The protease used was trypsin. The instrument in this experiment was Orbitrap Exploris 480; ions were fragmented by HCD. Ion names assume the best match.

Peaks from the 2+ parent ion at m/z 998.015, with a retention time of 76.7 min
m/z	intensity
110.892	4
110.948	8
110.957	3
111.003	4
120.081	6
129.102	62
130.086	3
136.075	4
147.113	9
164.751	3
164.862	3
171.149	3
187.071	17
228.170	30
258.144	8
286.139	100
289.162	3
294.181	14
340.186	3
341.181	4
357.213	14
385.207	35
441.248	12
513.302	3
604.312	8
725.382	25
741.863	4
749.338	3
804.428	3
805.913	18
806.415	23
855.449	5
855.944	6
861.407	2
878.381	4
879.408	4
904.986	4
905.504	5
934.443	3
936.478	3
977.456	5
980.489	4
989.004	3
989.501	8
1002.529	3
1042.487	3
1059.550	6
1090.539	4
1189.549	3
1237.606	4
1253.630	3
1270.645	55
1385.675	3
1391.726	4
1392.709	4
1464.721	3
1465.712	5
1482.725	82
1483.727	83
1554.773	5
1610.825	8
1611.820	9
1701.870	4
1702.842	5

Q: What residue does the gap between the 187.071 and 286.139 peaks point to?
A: Observed 99.068, residue mass 99.068, matched to valine (V).

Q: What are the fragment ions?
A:
147.11	y1 +K
294.18	y2 +F
441.25	y3 +F
604.31	y4 +Y
804.43	y6 +SL
1002.53	y8 +PT
1059.55	y9 +G
1270.65	y11 +PN
1385.68	y12 +D
1482.73	y13 +P
741.86	y13++
1610.83	y14 +K
805.91	y14++
855.45	y15++ +V
904.99	y16++ +V
187.07	b2 +GE
286.14	b3 +V
385.21	b4 +V
513.30	b5 +K
725.38	b7 +PD
936.48	b9 +PN
1391.73	b14
1554.77	b15 +Y
129.10	y1-H2O
130.09	y1-NH3
1253.63	y11-NH3
1464.72	y13-H2O
258.14	a3
357.21	a4
989.00	parent-H2O++
989.50	parent-NH3++
228.17	internal VK
341.18	internal KPD
120.08	immonium F
136.08	immonium Y
806.42	y14++ isotope
855.94	y15++ isotope
1465.71	y13-H2O isotope
1483.73	y13 isotope
1611.82	y14 isotope

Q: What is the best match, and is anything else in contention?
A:
1. GEVVKPDPNGPTSLYFFK (0.99)

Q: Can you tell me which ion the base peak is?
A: m/z 286.139 is due to b3, that is, the first 3 residues (GEV), charge 1+.